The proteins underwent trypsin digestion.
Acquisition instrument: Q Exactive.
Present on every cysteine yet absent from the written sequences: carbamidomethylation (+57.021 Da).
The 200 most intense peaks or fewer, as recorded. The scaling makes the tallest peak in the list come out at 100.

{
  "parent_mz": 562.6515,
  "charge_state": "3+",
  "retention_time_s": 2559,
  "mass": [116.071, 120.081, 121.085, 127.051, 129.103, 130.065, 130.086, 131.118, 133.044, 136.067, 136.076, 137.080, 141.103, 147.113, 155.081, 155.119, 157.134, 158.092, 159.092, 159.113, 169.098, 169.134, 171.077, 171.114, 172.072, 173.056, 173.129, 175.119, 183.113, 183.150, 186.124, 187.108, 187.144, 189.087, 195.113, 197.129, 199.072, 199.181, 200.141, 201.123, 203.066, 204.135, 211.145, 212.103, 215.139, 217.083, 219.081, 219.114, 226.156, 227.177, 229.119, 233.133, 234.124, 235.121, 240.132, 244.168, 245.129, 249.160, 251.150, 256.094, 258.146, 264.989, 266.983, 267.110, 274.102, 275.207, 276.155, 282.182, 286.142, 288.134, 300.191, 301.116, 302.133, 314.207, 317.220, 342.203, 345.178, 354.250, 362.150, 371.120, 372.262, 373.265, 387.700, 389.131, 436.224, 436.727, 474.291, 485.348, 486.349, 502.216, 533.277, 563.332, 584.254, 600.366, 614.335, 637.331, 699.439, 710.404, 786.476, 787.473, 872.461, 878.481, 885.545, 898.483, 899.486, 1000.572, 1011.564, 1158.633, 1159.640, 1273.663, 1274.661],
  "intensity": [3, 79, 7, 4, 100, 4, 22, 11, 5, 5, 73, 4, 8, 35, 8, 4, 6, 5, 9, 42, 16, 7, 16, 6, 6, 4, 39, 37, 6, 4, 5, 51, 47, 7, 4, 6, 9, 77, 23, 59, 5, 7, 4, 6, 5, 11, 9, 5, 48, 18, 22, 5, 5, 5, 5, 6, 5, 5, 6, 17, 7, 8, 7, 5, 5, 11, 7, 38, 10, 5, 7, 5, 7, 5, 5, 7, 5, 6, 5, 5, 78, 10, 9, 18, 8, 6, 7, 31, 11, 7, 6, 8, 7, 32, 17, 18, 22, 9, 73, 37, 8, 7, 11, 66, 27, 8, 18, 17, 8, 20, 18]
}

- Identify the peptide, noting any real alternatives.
  VSLLDGTDVSVDLPKK
Est. probability: 99%
Competing matches: none close

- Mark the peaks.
  147.11: y1, 275.21: y2, 372.26: y3, 485.35: y4, 600.37: y5, 699.44: y6, 786.48: y7, 885.55: y8, 1000.57: y9, 1158.63: y11, 1273.66: y12, 637.33: y12(2+), 187.11: b2, 300.19: b3, 129.10: y1-18, 130.09: y1-17, 354.25: y3-18, 169.10: b2-18, 282.18: b3-18, 159.11: a2, 256.09: internal DGT-18, 274.10: internal DGT, 286.14: internal LDG, 302.13: internal DVS, 314.21: internal SLL, 342.20: internal LLD, 389.13: internal DGTD, 373.27: y3 M+1, 486.35: y4 M+1, 787.47: y7 M+1, 1159.64: y11 M+1, 1274.66: y12 M+1

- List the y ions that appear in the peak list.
  y1, y2, y3, y4, y5, y6, y7, y8, y9, y11 and y12.

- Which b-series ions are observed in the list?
  b2 and b3.

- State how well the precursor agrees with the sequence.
  Referenced to the computed m/z of 562.6488, the error is +4.7 ppm.

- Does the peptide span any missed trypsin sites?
  Cleavage was missed after K15, for a total of 1.